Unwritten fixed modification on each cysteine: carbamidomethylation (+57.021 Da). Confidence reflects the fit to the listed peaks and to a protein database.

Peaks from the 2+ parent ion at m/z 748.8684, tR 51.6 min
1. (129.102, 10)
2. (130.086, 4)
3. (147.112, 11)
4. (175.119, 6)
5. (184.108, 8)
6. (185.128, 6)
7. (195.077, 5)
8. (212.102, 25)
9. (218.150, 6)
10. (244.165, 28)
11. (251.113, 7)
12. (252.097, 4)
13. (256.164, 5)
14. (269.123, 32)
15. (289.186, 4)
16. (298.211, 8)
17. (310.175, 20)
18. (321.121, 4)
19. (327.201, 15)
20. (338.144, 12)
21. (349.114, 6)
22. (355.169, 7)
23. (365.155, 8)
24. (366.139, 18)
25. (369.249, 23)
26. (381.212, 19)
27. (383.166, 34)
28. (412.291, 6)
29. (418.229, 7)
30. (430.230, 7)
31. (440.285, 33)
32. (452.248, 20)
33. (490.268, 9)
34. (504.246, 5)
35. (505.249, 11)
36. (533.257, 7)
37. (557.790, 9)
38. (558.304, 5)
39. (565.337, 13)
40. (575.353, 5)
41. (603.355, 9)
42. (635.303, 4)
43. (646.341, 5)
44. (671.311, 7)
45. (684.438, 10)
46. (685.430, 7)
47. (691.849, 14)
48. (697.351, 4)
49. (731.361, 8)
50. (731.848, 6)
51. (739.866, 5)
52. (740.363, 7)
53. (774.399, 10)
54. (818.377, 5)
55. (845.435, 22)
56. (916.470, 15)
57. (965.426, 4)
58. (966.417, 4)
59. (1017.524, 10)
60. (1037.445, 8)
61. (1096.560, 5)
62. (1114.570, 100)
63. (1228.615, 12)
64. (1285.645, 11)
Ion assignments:
y1-H2O 129.102
y1-NH3 130.086
y1 147.112
a2 184.108
b2-NH3 195.077
b2 212.102
y2 218.150
b3-H2O 251.113
b3-NH3 252.097
b3 269.123
y3 289.186
a4 355.169
b4-H2O 365.155
b4-NH3 366.139
b4 383.166
y4 418.229
y5 533.257
y11²⁺ 557.790
y6 646.341
y14²⁺ 691.849
prec-H2O²⁺ 739.866
prec-NH3²⁺ 740.363
y7 774.399
y8 845.435
y9 916.470
y10 1017.524
y11-H2O 1096.560
y11 1114.570
y12 1228.615
y13 1285.645
Best match: NPGNPTAAQIDEAAK, probability 0.99
Molecular formula: C62H101N19O24; Calculated mass: 1495.7267 Da; Bond coverage: 14 of 14; Protein match: Substrate-binding component of ABC transporter (pRL120142, Q1M4W3); Measured neutral mass: 1495.722 Da

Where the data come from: The proteins underwent trypsin digestion. The spectra come from Orbitrap Exploris 480, and fragmentation was by HCD.